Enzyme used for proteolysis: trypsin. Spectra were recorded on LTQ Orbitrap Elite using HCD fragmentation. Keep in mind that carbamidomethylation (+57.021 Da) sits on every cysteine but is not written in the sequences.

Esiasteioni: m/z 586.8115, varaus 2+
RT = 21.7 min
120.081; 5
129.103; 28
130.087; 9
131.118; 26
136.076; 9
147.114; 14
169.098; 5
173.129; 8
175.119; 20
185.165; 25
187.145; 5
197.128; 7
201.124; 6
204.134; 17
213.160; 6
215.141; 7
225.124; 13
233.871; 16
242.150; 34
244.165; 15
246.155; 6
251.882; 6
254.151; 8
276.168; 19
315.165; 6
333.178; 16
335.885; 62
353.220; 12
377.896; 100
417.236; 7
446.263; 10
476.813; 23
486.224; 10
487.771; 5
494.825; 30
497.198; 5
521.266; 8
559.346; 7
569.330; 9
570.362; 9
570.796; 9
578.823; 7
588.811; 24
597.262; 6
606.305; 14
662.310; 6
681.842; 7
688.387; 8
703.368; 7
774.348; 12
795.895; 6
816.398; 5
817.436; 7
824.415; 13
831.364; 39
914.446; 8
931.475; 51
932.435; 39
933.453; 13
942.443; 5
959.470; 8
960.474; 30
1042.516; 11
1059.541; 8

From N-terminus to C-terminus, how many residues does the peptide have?
It has 10 residues.

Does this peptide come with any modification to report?
No.

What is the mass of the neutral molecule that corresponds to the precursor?
Mass (neutral) 1171.608 Da, computed as (m/z − 1.00728) × 2.

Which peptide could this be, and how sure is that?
{"LQNEELIEGK": 0.99}

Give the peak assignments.
129.10 [y1-H2O]; 130.09 [y1-NH3]; 147.11 [y1]; 204.13 [y2]; 225.12 [b2-NH3]; 242.15 [b2]; 315.17 [y3-H2O]; 333.18 [y3]; 446.26 [y4]; 486.22 [internal NEEL]; 521.27 [y9-H2O 2+]; 559.35 [y5]; 597.26 [b5-NH3]; 688.39 [y6]; 817.44 [y7]; 914.45 [y8-NH3]; 931.48 [y8]; 1042.52 [y9-NH3]; 1059.54 [y9]

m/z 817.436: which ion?
Ion y7 is the peak at m/z 817.436: the last 7 residues (EELIEGK), charge 1+.

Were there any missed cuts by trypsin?
Zero.

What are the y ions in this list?
y1, y2, y3, y4, y5, y6, y7, y8 and y9.